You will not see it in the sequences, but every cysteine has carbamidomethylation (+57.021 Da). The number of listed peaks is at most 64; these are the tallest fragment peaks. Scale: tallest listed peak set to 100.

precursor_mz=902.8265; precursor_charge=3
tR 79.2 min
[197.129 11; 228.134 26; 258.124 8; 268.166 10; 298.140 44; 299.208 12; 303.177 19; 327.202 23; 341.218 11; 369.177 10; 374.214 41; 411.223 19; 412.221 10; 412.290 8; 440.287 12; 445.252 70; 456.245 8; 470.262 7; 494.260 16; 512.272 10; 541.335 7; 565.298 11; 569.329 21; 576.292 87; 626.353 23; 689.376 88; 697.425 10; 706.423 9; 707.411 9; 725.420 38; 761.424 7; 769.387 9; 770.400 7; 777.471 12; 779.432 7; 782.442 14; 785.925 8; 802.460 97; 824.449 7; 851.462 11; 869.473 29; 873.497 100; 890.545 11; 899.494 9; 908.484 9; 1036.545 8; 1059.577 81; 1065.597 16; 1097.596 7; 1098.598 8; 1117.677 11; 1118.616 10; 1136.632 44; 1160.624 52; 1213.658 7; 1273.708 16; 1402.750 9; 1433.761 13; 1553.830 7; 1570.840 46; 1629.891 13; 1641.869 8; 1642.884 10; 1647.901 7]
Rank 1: GVAVLEGVGSPVAPAELTWALIMAAQR
Estimated confidence: confident, 99%
PTMs: none; Molecular formula: C122H200N32O35S; Precursor mass error: +0.1 ppm; Explained intensity: 86%; From protein: D-2-hydroxyacid dehydrogenase family protein (serA1, Q0K5F3)
Identified fragments: y8 at 873.497, y7 at 802.460, y6 at 689.376, y5 at 576.292, y9 at 1059.577, y4 at 445.252, y10 at 1160.624, y14 at 1570.840, internal-PAE at 298.140, b13 at 1136.632, y3 at 374.214, b8 at 725.420, b10 at 869.473, b3 at 228.134, b4 at 327.202, b7 at 626.353, b6 at 569.329, y2 at 303.177, internal-PAEL at 411.223, b12 at 1065.597, y11 at 1273.708, b9 at 782.442, b16 at 1433.761, b18-18 at 1629.891, b5 at 440.287, a4 at 299.208, internal-PVAPAE at 565.298, b10-18 at 851.462, internal-PV at 197.129, b13-18 at 1118.616, a8 at 697.425, internal-PAELT at 512.272, internal-APAE at 369.177, internal-PVA at 268.166, y15 M+1 at 1642.884, b8-18 at 707.411, y12 at 1402.750, y14(2+) at 785.925, a5 at 412.290, internal-WA at 258.124, y15 at 1641.869, b18 at 1647.901, a6 at 541.335

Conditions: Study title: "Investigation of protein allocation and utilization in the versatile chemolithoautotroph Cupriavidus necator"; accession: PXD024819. The sample derives from Cupriavidus necator H16. The sample: strain: H16 (DSM 428); genome: GCA_000009285.2; material: whole cells; setting: chemostat steady state; medium: minimal medium, ammonium limitation (fructose carbon source); dilution rate: 0.20 per hour. Peptides were produced with trypsin as the protease. MS instrument: Q Exactive HF | fragmentation: HCD.